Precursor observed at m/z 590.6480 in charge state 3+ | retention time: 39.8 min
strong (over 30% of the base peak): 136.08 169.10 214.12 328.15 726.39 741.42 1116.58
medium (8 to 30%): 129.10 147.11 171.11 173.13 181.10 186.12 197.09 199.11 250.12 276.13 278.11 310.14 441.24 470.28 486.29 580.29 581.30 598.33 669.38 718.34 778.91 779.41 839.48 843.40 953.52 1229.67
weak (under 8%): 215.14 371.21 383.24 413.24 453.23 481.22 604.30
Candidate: VNPTEIYNLGAQSHVK, 99%
Formula: C78H124N22O25; Monoisotopic mass: 1768.9108 Da; Mass error: +6.4 ppm; Intensity explained: 77%; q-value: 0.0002; Taxon: Dictyostelium discoideum; Stretches of unproven order: V1-N2, P3-E5, H14-V15
Peak identities: y7 = 726.39, imm(Y) = 136.08, internal PTE = 328.15, y10 = 1116.58, b2 = 214.12, internal PTEI = 441.24, y8 = 839.48, internal PTE-H2O = 310.14, b2-NH3 = 197.09, y9 = 953.52, internal YN = 278.11, y6 = 669.38, internal PTEIYN = 718.34, y1-H2O = 129.10, y4 = 470.28, y1 = 147.11, internal LG = 171.11, internal PT-H2O = 181.10, y5 = 598.33, y11 = 1229.67, y14++ 13C = 779.41, a2 = 186.12, y5-NH3 = 581.30, internal PT = 199.11, y14++ = 778.91, internal YN-CO = 250.12, internal PTEIY = 604.30, y3 = 383.24

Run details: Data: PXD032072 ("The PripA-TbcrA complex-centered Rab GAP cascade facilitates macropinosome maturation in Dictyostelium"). The sample originates from Dictyostelium discoideum. The study identifies the PripA-TbcrA complex acting as a Rab GAP cascade during macropinosome maturation in Dictyostelium. Proteins bound to PripA-GFP were pulled down with anti-GFP beads, separated by SDS-PAGE, and each lane was cut into three slices for LC-MS/MS. Protease used: trypsin. Instrument and fragmentation method: Q Exactive, HCD.